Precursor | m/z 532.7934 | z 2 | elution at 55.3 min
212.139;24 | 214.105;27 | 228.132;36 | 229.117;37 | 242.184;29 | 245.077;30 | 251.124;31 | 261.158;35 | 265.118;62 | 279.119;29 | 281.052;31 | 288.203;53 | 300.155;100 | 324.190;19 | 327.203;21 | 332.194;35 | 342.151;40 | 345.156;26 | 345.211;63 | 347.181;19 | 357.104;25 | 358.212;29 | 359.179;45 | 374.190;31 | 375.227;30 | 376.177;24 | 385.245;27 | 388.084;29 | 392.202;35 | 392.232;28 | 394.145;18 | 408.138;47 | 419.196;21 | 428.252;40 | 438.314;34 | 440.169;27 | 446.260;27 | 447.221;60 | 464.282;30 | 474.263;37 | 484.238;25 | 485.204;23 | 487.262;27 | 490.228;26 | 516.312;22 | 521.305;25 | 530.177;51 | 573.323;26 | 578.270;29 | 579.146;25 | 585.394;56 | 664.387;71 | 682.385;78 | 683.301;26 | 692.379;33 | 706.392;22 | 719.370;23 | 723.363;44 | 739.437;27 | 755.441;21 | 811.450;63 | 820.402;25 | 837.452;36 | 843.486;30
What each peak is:
375.227  y3 +DIK
446.260  y4 +A
837.452  y7 +MFL
228.132  b2 +NL
359.179  b3 +M
242.184  y2-H2O
428.252  y4-H2O
342.151  b3-NH3
Likeliest peptide: NLMFLADIK
Assignment confidence: 90%
PTMs: none
Calculated mass: 1063.5736 Da
Explained intensity: 13%
Backbone bonds with an ion: 4 of 8
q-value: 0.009
Precursor neutral mass: 1063.572 Da

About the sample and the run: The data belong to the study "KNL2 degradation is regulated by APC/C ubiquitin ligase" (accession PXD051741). The sample under study is from Arabidopsis thaliana. The sample: extract: IgG bead affinity purification, in-gel tryptic digest. Proteins were subjected to digestion with trypsin. Data acquired on maXis.